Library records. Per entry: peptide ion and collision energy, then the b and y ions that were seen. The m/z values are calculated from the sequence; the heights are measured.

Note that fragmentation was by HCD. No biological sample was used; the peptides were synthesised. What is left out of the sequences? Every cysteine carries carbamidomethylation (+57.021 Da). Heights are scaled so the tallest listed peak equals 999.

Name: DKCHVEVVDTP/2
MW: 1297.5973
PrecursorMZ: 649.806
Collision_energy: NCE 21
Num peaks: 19
116.071 170 y1
217.118 116 y2
244.129 11 b2
332.145 25 y3
431.214 22 y4
434.703 6 b7²⁺
484.237 27 b8²⁺
530.282 8 y5
541.219 12 b4
541.750 86 b9²⁺
592.274 999 b10²⁺
640.287 43 b5
659.325 12 y6
769.330 15 b6
868.398 52 b7
967.467 97 b8
1055.483 7 y9
1082.494 87 b9
1183.541 118 b10

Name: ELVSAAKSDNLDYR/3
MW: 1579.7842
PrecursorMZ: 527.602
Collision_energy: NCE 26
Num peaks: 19
175.119 10 y1
243.134 135 b2
283.650 7 y4²⁺
338.182 266 y2
342.202 15 b3
453.209 68 y3
500.271 2 b5
505.749 62 y8²⁺
541.267 169 y9²⁺
566.293 29 y4
576.786 202 y10²⁺
620.302 999 y11²⁺
669.836 421 y12²⁺
680.336 36 y5
726.378 13 y13²⁺
795.363 23 y6
882.395 117 y7
1010.490 22 y8
1081.527 7 y9

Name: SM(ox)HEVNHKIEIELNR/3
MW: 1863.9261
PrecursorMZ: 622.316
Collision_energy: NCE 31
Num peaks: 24
175.119 128 y1
235.075 130 b2
289.162 49 y2
372.134 71 b3
402.246 125 y3
426.177 30 b7²⁺
490.224 521 b8²⁺
501.176 83 b4
507.801 223 y8²⁺
531.289 180 y4
546.766 245 b9²⁺
576.330 90 y9²⁺
600.245 97 b5
633.352 95 y10²⁺
644.373 387 y5
682.886 209 y11²⁺
714.288 109 b6
747.407 275 y12²⁺
773.415 809 y6
815.937 583 y13²⁺
851.346 74 b7
886.499 999 y7
1014.594 106 y8
1151.653 30 y9

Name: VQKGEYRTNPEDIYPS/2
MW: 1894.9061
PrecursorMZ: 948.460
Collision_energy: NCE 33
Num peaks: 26
203.103 999 y2
228.134 210 b2
356.229 14 b3
366.166 201 y3
413.251 13 b4
538.778 38 b9²⁺
542.293 21 b5
596.286 47 y10²⁺
651.826 60 b11²⁺
677.817 13 y11²⁺
705.357 10 b6
709.339 708 b12²⁺
765.881 177 b13²⁺
834.897 9 y14²⁺
847.413 69 b14²⁺
861.458 28 b7
962.505 15 b8
1076.548 130 b9
1191.564 49 y10
1302.644 43 b11
1354.627 30 y11
1417.671 415 b12
1530.755 93 b13
1540.691 48 y13
1668.786 28 y14
1693.818 131 b14

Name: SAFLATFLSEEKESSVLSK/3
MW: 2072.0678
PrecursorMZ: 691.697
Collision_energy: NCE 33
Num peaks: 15
147.113 832 y1
159.076 442 b2
234.145 402 y2
306.145 955 b3
347.229 373 y3
611.812 252 y11²⁺
668.354 321 y12²⁺
741.888 896 y13²⁺
792.412 388 y14²⁺
827.930 999 y15²⁺
884.472 573 y16²⁺
958.007 253 y17²⁺
1135.584 232 y10
1222.616 529 y11
1335.700 256 y12

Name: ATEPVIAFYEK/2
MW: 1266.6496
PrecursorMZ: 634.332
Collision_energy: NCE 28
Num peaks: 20
147.113 36 y1
173.092 146 b2
276.155 34 y2
302.135 36 b3
385.708 4 y6²⁺
399.187 8 b4
435.242 19 y7²⁺
439.219 77 y3
483.768 678 y8²⁺
498.256 16 b5
548.290 21 y9²⁺
586.287 154 y4
611.340 13 b6
657.324 359 y5
682.377 3 b7
770.408 316 y6
869.477 122 y7
966.529 999 y8
1095.572 144 y9
1196.620 3 y10

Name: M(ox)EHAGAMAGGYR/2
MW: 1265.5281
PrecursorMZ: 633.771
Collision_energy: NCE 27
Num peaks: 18
175.119 67 y1
277.085 45 b2
414.144 252 b3
452.225 65 y4
485.181 178 b4
495.732 999 y10²⁺
523.262 96 y5
542.203 26 b5
560.254 48 y11²⁺
613.240 71 b6
654.303 116 y6
725.340 87 y7
744.280 23 b7
782.361 643 y8
853.398 530 y9
990.457 116 y10
1092.424 26 b11
1119.500 26 y11